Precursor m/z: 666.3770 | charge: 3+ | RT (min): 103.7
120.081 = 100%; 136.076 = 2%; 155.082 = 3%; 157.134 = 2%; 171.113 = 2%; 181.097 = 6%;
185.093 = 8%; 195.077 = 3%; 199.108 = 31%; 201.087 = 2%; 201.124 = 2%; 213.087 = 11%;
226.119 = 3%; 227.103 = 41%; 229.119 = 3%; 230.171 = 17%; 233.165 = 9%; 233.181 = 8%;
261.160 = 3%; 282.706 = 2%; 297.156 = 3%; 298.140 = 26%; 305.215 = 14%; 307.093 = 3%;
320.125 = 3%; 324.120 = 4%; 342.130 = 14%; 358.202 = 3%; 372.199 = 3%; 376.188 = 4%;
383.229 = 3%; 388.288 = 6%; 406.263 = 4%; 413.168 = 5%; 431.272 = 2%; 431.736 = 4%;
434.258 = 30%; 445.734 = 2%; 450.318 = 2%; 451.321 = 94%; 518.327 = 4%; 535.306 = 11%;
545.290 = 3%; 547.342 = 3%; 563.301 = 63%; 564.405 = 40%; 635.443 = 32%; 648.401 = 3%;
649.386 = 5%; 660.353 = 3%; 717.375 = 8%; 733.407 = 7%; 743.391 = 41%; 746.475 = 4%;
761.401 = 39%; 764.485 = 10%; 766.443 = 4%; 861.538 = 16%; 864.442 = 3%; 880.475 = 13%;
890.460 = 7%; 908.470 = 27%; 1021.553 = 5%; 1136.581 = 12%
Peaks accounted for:
- 451.321: y1 +K[TMTpro]
- 564.405: y2 +I
- 282.706: y2++
- 635.443: y3 +A
- 764.485: y4 +E
- 861.538: y5 +P
- 431.272: y5++
- 434.258: b1 +[TMTpro]-E
- 563.301: b2 +E
- 660.353: b3 +P
- 761.401: b4 +T
- 908.470: b5 +F
- 1021.553: b6 +I
- 1136.581: b7 +D
- 746.475: y4-H2O
- 545.290: b2-H2O
- 743.391: b4-H2O
- 890.460: b5-H2O
- 406.263: a1
- 535.306: a2
- 733.407: a4
- 880.475: a5
- 171.113: int(PT-CO)
- 181.097: int(PT-H2O)
- 185.093: int(DP-CO)
- 199.108: int(PT)
- 201.087: int(EA)
- 201.124: int(ID-CO)
- 213.087: int(DP)
- 227.103: int(EP)
- 229.119: int(ID)
- 233.165: int(FI-CO)
- 261.160: int(FI)
- 298.140: int(PEA)
- 324.120: int(DPE-H2O)
- 342.130: int(DPE)
- 376.188: int(FID)
- 413.168: int(DPEA)
- 120.081: F immonium
- 305.215: cleaved tag
Best match: [TMTpro]-EEPTFIDPEAIK[TMTpro]
Chance of being right: 99%
Elemental formula: C79[13C]14H147N15[15N]4O28
Calculated mass: 1996.1014 Da
Matched intensity: 88%
Protein: Germ cell-specific gene 1-like protein (Gsg1l, D3ZK93)
Measured neutral mass: 1996.109 Da
Order not fixed by the main ion series: none

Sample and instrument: Sample organism: Rattus norvegicus. The sample: material: whole brain. The digesting enzyme was trypsin. The measurements used Orbitrap Fusion as the mass spectrometer and HCD for fragmentation.